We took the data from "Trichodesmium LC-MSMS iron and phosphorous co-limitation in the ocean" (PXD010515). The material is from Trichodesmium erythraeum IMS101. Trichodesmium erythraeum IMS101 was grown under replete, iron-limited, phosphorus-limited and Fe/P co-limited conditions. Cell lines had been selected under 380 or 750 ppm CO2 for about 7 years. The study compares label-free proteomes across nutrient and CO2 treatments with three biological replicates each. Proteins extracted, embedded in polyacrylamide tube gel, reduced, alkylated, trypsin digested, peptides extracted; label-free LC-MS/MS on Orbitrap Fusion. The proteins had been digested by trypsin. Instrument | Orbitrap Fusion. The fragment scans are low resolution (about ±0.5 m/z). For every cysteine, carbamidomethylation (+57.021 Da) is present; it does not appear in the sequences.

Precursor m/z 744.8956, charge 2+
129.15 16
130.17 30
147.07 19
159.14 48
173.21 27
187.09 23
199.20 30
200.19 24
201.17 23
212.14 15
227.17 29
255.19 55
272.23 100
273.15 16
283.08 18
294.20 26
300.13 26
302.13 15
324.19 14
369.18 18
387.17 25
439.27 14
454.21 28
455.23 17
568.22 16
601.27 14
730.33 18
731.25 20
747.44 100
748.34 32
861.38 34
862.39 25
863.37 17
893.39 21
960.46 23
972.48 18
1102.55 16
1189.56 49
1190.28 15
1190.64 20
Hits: {"WLSLQNPNLEFK": "very high"}
Modifications: none
Elemental formula: C70H105N17O19
Theoretical neutral mass: 1487.7773 Da
Source protein: Endolytic murein transglycosylase (mltG, Q10WK7)
Taxon: Trichodesmium erythraeum
Observed mass: 1487.777 Da
What each peak is:
y1 147.07
y2 294.20
y6 747.44
y7 861.38
y9 1102.55
y10 1189.56
b2 300.13
b3 387.17
y1-H2O 129.15
y6-NH3 730.33
y8-NH3 972.48
b2-NH3 283.08
b3-H2O 369.18
a2 272.23
y6 13C 748.34